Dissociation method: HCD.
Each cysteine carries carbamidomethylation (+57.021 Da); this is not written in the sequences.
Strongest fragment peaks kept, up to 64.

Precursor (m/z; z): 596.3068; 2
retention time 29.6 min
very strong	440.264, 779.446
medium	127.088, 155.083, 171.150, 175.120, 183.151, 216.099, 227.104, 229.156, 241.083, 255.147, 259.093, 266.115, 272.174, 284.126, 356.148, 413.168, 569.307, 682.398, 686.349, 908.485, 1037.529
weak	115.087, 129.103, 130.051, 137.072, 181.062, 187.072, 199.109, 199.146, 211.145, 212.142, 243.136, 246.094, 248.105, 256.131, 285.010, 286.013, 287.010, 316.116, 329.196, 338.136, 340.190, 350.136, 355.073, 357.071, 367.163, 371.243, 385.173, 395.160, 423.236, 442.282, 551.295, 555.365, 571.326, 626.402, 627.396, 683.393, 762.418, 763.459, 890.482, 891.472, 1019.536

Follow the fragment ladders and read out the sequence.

Charge 2+ and m/z 596.3068 put the neutral mass of the precursor at 1190.599 Da.

For the y series, read from the C-terminus and start from water plus a proton (19.018):
y1 175.120: +156.102 = R
y2 272.174: +97.054 = P
y4 440.264: +168.090 = perhaps A + P (order unknown)
y5 569.307: +129.043 = E
y6 682.398: +113.091 = L/I
y7 779.446: +97.048 = P
y8 908.485: +129.039 = E
y9 1037.529: +129.044 = E
Subtracting the last y ion from MH+: 154.08 = perhaps G + P (order unknown)

Series: b; read from: N-terminus; start: a proton (1.007):
b2 155.083: +154.076 = perhaps G + P (order unknown)
b3 284.126: +129.043 = E
b4 413.168: +129.042 = E

That gives [gap 154.076]EEPLE[gap 168.090]PR; these steps do not settle the rest. L = Leu or Ile.

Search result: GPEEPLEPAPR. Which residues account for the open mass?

154.076: GP, 154.074 by calculation
168.090: PA, 168.090 by calculation
Its calculated mass is 1190.593 Da, and the precursor gives 1190.599.

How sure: 0.99
Matched peaks: {"y7": 779.446, "y4": 440.264, "b2": 155.083, "a2": 127.088, "b3": 284.126, "y2-NH3": 255.147, "internal PE": 227.104, "internal EE-H2O": 241.083, "y8": 908.485, "b3-H2O": 266.115, "internal EE": 259.093, "y1": 175.120, "internal PL-CO": 183.151, "y6": 682.398, "b4": 413.168, "internal PEE": 356.148, "y9": 1037.529, "y2": 272.174, "y5": 569.307, "internal PL": 211.145, "internal EPL": 340.190, "y4-NH3": 423.236, "internal PE-CO": 199.109, "a3": 256.131, "a4": 385.173, "y8-H2O": 890.482, "y7-NH3": 762.418, "b2-H2O": 137.072, "b4-H2O": 395.160, "internal LE": 243.136, "y5-H2O": 551.295, "internal PEE-H2O": 338.136}